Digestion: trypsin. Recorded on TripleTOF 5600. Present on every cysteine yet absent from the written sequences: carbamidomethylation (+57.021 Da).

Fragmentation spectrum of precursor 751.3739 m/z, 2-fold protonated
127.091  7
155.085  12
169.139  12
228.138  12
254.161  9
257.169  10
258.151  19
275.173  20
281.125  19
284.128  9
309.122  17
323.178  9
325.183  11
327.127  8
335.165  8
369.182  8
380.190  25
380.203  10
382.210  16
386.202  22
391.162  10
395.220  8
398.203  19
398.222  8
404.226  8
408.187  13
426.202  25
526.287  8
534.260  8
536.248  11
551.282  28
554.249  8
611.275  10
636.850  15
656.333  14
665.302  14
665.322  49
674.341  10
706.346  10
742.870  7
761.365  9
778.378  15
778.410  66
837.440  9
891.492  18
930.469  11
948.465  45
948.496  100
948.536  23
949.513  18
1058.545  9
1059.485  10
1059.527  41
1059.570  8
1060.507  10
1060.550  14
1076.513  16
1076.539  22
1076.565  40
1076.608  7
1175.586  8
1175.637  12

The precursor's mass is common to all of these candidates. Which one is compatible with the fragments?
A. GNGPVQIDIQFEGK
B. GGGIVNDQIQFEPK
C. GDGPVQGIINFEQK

GDGPVQGIINFEQK, candidate C. A count of matched b and y ions gives 1 for A, 0 for B and 14 for C.

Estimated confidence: almost certain
What each peak is: y2 +QK at 275.173, y4 +FE at 551.282, y5 +N at 665.322, y6 +I at 778.410, y7 +I at 891.492, y8 +G at 948.496, y9 +Q at 1076.565, y10 +V at 1175.637, y11++ +P at 636.850, b4 at 327.127, b5 +V at 426.202, b6 +Q at 554.249, b7 +G at 611.275, b9 +II at 837.440, y3-H2O at 386.202, y4-NH3 at 534.260, y9-H2O at 1058.545, y9-NH3 at 1059.527, b4-H2O at 309.122, b5-H2O at 408.187, b6-H2O at 536.248, b8-H2O at 706.346, a5 at 398.203, precursor-NH3++ at 742.870, PVQ internal at 325.183, GPVQ internal at 382.210, NFE internal at 391.162